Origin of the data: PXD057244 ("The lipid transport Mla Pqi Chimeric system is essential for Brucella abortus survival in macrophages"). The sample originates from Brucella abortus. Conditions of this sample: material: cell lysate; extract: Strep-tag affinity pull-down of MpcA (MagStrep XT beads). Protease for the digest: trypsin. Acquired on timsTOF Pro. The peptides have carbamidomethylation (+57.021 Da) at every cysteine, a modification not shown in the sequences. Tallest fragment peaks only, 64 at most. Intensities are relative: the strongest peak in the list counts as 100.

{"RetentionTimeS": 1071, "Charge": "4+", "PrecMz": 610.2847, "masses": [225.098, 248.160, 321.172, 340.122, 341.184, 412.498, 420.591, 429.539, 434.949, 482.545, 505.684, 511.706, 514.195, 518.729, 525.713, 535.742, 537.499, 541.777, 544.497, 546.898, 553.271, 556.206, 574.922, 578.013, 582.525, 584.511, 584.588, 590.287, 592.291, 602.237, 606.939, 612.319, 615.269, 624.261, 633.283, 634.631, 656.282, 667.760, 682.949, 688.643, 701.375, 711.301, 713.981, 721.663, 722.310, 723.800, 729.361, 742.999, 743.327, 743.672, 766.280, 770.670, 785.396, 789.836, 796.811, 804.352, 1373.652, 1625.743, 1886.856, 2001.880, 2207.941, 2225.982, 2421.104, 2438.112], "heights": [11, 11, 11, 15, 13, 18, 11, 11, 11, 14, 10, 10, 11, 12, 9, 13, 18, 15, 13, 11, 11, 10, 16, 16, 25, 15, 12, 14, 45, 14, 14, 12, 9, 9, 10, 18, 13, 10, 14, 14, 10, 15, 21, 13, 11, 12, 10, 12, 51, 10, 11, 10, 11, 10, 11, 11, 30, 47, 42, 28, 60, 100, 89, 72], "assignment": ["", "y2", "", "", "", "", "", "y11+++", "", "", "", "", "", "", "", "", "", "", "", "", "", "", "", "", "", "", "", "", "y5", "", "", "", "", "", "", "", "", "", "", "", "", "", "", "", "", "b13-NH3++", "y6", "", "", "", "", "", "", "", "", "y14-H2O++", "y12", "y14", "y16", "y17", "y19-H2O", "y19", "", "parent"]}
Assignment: LVSHDFNHDSHSSVFHTDQTK (90%)
Error: +2.0 ppm | Matched intensity: 39% | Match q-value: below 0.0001 | Organism: Brucella abortus | Neutral mass: 2437.110 Da